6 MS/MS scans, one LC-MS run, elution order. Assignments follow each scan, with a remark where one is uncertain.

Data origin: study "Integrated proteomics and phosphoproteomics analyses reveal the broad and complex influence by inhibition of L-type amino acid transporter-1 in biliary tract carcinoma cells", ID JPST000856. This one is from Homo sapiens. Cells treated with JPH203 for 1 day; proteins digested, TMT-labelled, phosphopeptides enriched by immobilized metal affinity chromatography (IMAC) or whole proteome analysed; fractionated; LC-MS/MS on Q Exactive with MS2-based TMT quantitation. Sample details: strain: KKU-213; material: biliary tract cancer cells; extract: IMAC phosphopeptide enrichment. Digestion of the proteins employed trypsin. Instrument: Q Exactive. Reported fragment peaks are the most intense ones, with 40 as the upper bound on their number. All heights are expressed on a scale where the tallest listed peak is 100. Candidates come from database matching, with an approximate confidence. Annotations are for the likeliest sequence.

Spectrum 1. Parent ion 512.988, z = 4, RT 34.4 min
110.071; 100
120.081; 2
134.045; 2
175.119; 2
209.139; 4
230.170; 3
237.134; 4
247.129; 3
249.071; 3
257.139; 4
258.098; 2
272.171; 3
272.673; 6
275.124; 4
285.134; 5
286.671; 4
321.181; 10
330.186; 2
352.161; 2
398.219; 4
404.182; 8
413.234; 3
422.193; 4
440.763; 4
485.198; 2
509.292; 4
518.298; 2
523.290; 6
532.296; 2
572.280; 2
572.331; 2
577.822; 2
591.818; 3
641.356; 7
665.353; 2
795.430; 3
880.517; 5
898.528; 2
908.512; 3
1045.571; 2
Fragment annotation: imm(H) at 110.071, b4-H3PO4^2 at 321.181, b4-H3PO4 at 641.356, b8-H3PO4^2 at 523.290, HF internal at 285.134, b3^2 at 286.671, HHF internal at 422.193, HV-CO internal at 209.139, HV internal at 237.134, HH internal at 275.124, HF-CO internal at 257.139, b6-H3PO4^2 at 398.219, b7-H3PO4 at 908.512, tag ion at 230.170, b9-H3PO4^2 at 591.818, HH-CO internal at 247.129, y2 at 249.071, b6-H3PO4 at 795.430, y4 at 485.198, b8^2 at 572.280, imm(F) at 120.081, y1 at 134.045, b8-H3PO4 at 1045.571, HVD internal at 352.161, b10-H3PO4^2 at 665.353, b3 at 572.331
First choice: [TMT6plex]-RGES[Phospho]PGLHHFHHVDD
Assignment confidence: almost certain, 99%
Not ruled out: none
Bond coverage: 5 of 14

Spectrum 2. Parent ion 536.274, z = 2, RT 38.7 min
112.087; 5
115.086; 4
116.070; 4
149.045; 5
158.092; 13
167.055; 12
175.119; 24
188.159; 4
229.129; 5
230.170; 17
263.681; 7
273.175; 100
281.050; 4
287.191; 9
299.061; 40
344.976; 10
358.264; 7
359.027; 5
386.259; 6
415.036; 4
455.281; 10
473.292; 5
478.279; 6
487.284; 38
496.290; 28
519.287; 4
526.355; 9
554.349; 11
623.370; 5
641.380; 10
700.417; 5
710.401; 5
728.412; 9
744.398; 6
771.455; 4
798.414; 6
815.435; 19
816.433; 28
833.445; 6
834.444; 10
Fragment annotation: parent-H3PO4^2 at 487.284, y1 at 175.119, tag ion at 230.170, y1-NH3 at 158.092, b4-H3PO4 at 554.349, b3-H3PO4 at 455.281, b5-H3PO4 at 641.380, b6-H3PO4 at 728.412, b1 at 287.191, a2 at 358.264, b2 at 386.259, y2-NH3 at 229.129, imm(R-NH3) at 112.087, y5 at 519.287
First choice: [TMT6plex]-GVS[Phospho]VSSAR
Assignment confidence: highly likely, 85%
Not ruled out: [TMT6plex]-GVSVS[Phospho]SAR (less likely, 15%)
These differ only in where the modification sits.
Bond coverage: 4 of 7

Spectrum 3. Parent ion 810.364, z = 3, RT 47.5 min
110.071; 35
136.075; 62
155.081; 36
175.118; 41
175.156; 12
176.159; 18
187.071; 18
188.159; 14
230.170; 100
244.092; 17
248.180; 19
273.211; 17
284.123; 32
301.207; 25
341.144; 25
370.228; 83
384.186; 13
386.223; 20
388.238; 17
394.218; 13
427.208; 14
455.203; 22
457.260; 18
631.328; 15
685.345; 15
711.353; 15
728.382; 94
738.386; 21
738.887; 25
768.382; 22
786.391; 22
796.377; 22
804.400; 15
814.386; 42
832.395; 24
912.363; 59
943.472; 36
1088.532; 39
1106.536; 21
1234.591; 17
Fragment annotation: tag ion at 230.170, y6 at 728.382, imm(Y) at 136.075, b8 at 912.363, b8-H3PO4 at 814.386, y1 at 175.118, y9-H2O at 1088.532, y8 at 943.472, PG internal at 155.081, imm(H) at 110.071, GEP internal at 284.123, GGEP internal at 341.144, PGYH internal at 455.203, y9 at 1106.536, b2-H3PO4 at 386.223, GE internal at 187.071, b3-H3PO4 at 457.260, y11 at 1234.591, GGE internal at 244.092, b7-H3PO4 at 685.345, y5 at 631.328, y6-NH3 at 711.353, y3-NH3 at 394.218
First choice: [TMT6plex]-S[Phospho]SAGGGGEPGEGAYSQPGYHVR
Assignment confidence: about even, 55%
Not ruled out: [TMT6plex]-SS[Phospho]AGGGGEPGEGAYSQPGYHVR (less likely, 35%)
These differ only in where the modification sits.

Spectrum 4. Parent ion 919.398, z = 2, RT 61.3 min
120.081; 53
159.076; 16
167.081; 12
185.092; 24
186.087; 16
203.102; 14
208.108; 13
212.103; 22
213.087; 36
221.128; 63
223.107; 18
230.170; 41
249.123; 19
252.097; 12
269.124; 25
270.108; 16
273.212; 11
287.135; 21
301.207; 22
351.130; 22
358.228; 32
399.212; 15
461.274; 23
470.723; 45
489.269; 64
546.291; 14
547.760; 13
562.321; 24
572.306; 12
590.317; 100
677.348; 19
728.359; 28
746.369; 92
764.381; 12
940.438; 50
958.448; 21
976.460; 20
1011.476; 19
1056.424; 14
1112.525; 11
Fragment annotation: b4 at 590.317, b6-H3PO4 at 746.369, b3 at 489.269, TF-CO internal at 221.128, imm(F) at 120.081, tag ion at 230.170, PD internal at 213.087, b2 at 358.228, TGQ-H2O internal at 269.124, PD-CO internal at 185.092, a4 at 562.321, a3 at 461.274, b1 at 301.207, b8-H3PO4 at 958.448, TGQ internal at 287.135, b5 at 677.348, TF internal at 249.123, y2 at 223.107, GQ internal at 186.087, TG internal at 159.076, b8 at 1056.424, TT internal at 203.102, b4-H2O at 572.306, a1 at 273.212
First choice: [TMT6plex]-AGMTSS[Phospho]PDATTGQTFG
Assignment confidence: about even, 45%
Not ruled out: [TMT6plex]-AGMTSSPDAT[Phospho]TGQTFG (about even, 40%); [TMT6plex]-AGMTSSPDATT[Phospho]GQTFG (less likely, 10%); [TMT6plex]-AGMTSSPDATTGQT[Phospho]FG (less likely, 5%)
These differ only in where the modification sits.

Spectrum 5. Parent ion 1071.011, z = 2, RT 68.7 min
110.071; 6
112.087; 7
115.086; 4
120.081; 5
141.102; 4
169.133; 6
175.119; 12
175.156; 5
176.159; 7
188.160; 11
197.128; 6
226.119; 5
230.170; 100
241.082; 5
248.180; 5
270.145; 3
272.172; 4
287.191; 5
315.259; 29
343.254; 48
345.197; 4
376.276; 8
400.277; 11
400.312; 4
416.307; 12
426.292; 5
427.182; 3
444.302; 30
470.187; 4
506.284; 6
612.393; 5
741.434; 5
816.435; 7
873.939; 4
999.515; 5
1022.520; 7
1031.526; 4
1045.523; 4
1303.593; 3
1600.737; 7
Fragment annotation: tag ion at 230.170, b1 at 343.254, b2 at 444.302, a1 at 315.259, a2 at 416.307, y7-H3PO4 at 816.435, imm(R-NH3) at 112.087, b4 at 612.393, imm(F) at 120.081, b7 at 999.515, b2-H2O at 426.292, b5 at 741.434, TPA internal at 270.145, PAEE internal at 427.182
First choice: [TMT6plex]-LTPAEEENNSFQRLS[Phospho]P
Assignment confidence: more likely than not, 80%
Not ruled out: [TMT6plex]-LTPAEEENNS[Phospho]FQRLSP (less likely, 10%)
These differ only in where the modification sits.

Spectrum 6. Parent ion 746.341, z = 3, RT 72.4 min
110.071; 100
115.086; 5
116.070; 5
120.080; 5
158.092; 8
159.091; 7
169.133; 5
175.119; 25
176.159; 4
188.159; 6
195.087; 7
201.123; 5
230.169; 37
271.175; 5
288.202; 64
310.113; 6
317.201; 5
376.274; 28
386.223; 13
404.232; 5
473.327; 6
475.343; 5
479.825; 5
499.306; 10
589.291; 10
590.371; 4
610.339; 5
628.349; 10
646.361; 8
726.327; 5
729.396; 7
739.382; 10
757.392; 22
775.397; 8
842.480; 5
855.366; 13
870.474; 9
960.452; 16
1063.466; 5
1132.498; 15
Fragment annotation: imm(H) at 110.071, y2 at 288.202, tag ion at 230.169, y1 at 175.119, b5-H3PO4 at 757.392, y8 at 960.452, y10 at 1132.498, b5 at 855.366, b2-H3PO4 at 386.223, b3-H3PO4 at 499.306, b4-H3PO4 at 628.349, y5 at 589.291, b6-H3PO4 at 870.474, y1-NH3 at 158.092, HG internal at 195.087, imm(W) at 159.091, HGD internal at 310.113, y2-NH3 at 271.175, b1 at 317.201, b4 at 726.327
First choice: [TMT6plex]-SS[Phospho]LEELHGDANWGEDLR
Assignment confidence: almost certain, 98%
Not ruled out: none
Bond coverage: 8 of 16